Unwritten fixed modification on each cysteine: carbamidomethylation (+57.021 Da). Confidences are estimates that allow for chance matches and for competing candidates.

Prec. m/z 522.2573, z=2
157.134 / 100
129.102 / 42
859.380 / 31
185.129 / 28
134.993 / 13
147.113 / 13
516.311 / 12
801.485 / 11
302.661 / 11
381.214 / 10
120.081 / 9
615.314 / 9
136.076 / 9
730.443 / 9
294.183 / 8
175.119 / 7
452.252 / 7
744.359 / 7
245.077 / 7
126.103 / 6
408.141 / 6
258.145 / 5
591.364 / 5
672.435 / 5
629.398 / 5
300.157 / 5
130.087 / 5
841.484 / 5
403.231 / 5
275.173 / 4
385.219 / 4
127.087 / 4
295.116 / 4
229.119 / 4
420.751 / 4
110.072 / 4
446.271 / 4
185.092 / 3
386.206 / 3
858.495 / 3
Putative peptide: ALDEYASFK 0.99
Modifications: none; Molecular formula: C48H70N10O16; Calculated monoisotopic mass: 1042.4971 Da; Matched intensity: 69%; Bond coverage: 7 of 8; Source protein: 26S proteasome non-ATPase regulatory subunit 1 homolog (LOC100828654, I1J1K3); Protein positions: 109-117; Taxon: Brachypodium distachyon; Measured neutral mass: 1042.500 Da
Explained peaks: 147.113 y1 | 294.183 y2 | 381.214 y3 | 452.252 y4 | 615.314 y5 | 744.359 y6 | 859.380 y7 | 185.129 b2 | 300.157 b3 | 129.102 y1-H2O | 130.087 y1-NH3 | 157.134 a2 | 229.119 internal LD | 245.077 internal DE | 408.141 internal DEY | 120.081 F immonium | 136.076 Y immonium

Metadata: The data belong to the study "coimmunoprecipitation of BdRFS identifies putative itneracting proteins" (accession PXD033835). The biological source of the sample is Brachypodium distachyon. Co-IP eluates run briefly on 12.5% SDS-PAGE, excised as single band, reduced, alkylated, in-gel trypsin digested; nanoLC on C18 PepMap 25 cm, 30 min gradient; Q Exactive HF-X top-15 DDA with HCD. Conditions of this sample: material: leaf; health: healthy; extract: co-immunoprecipitation eluate, in-gel trypsin digest. Digest: trypsin. Fragmentation was carried out by HCD.